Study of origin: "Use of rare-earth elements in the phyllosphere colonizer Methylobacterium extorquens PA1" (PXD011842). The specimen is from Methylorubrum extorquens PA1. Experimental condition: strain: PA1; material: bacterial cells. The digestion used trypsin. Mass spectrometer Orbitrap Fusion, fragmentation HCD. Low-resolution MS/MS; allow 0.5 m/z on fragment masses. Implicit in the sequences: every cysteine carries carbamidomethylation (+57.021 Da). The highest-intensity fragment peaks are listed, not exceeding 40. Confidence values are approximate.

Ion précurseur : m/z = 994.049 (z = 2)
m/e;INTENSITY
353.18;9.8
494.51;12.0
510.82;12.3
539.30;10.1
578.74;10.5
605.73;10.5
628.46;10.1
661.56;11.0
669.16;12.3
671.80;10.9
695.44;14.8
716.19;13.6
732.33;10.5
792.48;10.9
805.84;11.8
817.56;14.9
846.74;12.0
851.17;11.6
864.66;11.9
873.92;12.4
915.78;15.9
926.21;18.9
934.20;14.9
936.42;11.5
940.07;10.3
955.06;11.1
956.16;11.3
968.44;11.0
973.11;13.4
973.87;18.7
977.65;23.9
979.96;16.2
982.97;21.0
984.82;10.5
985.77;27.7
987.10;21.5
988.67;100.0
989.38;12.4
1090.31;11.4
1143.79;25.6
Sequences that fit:
1) TIPVVELLNLSINSTMSR (60%)
2) YRDGITHLGRVLSITER via the M+1 peak (20%)
3) something unlisted (20%)
Matched peaks (first sequence): 494.51: y4, 695.44: y6 +NS, 510.82: b5, 979.96: b9